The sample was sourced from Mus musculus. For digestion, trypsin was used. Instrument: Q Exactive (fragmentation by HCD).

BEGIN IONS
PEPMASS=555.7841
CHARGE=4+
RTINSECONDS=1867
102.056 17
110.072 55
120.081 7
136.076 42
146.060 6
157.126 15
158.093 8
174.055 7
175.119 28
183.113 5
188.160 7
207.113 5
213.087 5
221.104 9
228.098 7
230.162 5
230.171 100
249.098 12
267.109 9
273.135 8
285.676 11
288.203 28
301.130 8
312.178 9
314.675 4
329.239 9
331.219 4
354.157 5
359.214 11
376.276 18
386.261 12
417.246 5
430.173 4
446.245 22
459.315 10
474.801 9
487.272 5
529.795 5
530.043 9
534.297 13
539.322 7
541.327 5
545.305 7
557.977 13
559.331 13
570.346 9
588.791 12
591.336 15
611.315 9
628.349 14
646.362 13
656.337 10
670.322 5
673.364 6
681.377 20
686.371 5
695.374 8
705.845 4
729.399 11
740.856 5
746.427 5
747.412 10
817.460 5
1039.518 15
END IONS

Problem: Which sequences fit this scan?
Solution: (tmt)-ESLSTYEHYASAEM(ox)K(tmt)
Confidence: 90%

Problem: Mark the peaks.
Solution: 102.056: immonium E, 110.072: immonium H, 136.076: immonium Y, 230.171: tag ion, 331.219: a1, 359.214: b1, 376.276: y1, 430.173: YEH internal, 446.245: b2, 459.315: y2-CH4SO, 559.331: b3, 588.791: b8^2, 628.349: b4-H2O, 646.362: b4, 670.322: b9^2, 705.845: b10^2, 729.399: b5-H2O, 746.427: y5-CH4SO, 747.412: b5, 817.460: y6-CH4SO, 1039.518: b7

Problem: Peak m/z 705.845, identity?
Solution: At m/z 705.845: b10^2, corresponding to the first 10 residues (ESLSTYEHYA), charge 2+.